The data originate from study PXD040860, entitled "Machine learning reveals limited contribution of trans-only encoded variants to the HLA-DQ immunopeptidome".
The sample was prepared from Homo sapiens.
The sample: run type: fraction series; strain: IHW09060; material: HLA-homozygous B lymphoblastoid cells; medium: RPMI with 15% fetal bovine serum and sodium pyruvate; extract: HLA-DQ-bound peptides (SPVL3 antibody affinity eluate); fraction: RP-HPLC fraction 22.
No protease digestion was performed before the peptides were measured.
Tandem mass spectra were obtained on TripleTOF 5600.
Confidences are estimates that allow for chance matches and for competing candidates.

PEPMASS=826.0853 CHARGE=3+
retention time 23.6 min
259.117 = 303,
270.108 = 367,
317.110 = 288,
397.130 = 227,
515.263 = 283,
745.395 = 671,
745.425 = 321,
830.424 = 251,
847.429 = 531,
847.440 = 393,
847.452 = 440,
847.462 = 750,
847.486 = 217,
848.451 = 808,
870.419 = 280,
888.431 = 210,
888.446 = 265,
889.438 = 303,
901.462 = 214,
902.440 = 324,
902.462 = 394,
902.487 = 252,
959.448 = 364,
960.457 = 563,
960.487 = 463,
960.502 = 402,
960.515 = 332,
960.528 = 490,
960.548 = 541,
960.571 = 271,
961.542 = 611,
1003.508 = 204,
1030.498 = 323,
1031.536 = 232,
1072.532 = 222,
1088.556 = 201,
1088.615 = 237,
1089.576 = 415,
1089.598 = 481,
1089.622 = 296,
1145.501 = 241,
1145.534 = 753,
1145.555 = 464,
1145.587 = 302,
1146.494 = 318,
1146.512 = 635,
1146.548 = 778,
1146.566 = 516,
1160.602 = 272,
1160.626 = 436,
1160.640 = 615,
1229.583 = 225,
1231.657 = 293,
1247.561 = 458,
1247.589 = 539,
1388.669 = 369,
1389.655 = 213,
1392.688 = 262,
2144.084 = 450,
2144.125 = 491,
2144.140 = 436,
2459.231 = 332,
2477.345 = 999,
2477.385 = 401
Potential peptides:
* EDLRSWTAADTAAQITQRKWE, probability 90%
PTMs: none; Elemental formula: C107H166N32O36; Theoretical neutral mass: 2475.2142 Da; Mass error: +8.0 ppm; Share of listed intensity explained: 16%; Bond coverage: 7 of 20; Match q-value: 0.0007; Protein match: HLA class I histocompatibility antigen, B alpha chain (HLA-B, P01889); Protein's organism: Homo sapiens; Order taken from the database: E1-T7, T11-A13, T16-E21
Labelled peaks:
830.424: y6-NH3+
847.440: y6+
870.419: b7-H2O+
888.431: b7+
959.448: b8+
960.528: y7+
1030.498: b9+
1088.556: y8+
1145.534: b10+
1229.583: b11-NH3+
1388.669: b13+
1389.655: b13+ isotope